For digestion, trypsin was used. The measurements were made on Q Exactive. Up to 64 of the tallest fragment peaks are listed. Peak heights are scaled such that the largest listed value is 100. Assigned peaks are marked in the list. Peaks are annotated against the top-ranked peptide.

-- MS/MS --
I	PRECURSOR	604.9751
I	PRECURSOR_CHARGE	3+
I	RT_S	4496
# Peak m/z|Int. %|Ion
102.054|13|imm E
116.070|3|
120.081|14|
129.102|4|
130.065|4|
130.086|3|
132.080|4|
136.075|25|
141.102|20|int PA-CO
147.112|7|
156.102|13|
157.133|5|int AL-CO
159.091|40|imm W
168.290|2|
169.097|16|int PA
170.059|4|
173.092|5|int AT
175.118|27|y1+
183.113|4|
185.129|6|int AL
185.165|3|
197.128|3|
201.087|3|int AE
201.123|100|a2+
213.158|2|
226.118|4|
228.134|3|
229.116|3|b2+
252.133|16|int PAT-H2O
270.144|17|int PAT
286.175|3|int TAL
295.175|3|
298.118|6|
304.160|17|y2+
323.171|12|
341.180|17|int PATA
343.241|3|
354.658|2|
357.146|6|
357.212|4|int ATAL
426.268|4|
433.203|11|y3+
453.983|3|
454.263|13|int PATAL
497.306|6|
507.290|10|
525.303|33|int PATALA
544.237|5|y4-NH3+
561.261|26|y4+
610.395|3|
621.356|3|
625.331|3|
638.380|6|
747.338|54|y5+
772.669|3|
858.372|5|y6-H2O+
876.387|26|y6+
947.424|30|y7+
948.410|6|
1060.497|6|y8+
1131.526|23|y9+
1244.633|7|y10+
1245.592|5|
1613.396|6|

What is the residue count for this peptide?
Number of residues: 16.

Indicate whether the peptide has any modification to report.
The answer is no.

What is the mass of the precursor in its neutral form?
1811.903 Da, calculated as (m/z − 1.00728) × 3.

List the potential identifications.
DIPATALALAEWQEER
Match probability: 99%